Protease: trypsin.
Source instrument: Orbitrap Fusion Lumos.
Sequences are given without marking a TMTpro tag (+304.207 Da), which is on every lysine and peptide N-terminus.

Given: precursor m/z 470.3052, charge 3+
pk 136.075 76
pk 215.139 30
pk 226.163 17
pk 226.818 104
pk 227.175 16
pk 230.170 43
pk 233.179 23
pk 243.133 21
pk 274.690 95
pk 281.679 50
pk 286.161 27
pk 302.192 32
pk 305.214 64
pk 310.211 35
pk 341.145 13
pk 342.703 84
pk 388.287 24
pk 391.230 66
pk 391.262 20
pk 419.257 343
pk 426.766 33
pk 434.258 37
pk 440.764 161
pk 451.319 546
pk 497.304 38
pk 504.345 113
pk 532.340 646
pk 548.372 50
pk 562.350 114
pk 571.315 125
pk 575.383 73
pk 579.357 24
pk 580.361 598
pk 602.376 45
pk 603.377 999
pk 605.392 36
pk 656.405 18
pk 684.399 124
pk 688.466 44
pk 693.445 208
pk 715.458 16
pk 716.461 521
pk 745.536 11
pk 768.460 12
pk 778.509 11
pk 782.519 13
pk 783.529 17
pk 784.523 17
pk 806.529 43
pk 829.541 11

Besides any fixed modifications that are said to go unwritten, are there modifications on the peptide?
No, none to report.

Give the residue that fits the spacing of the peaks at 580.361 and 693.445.
The gap equals 113.084 and corresponds to leucine or isoleucine (L/I), which has a residue mass of 113.084.

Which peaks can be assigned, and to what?
IE-28 internal = 215.139 | y1^2 = 226.163 | LI internal = 227.175 | IE internal = 243.133 | y2-18^2 = 281.679 | intact tag = 305.214 | a1 = 391.262 | b1 = 419.257 | y1 = 451.319 | a2 = 504.345 | b2 = 532.340 | y2-18 = 562.350 | a3 = 575.383 | y2 = 580.361 | b3 = 603.377 | a4 = 688.466 | y3 = 693.445 | b4 = 716.461 | y4 = 806.529 | b5 = 829.541

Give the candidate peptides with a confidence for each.
  NLALIEK (98%)

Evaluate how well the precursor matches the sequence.
Against the calculated m/z of 470.3055, the error is -0.6 ppm.

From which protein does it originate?
UDP-N-acetylmuramoyl-tripeptide--D-alanyl-D-alanine ligase (murF, Q6MIF5), residues 421 to 427.

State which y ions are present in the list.
y1, y2, y3 and y4.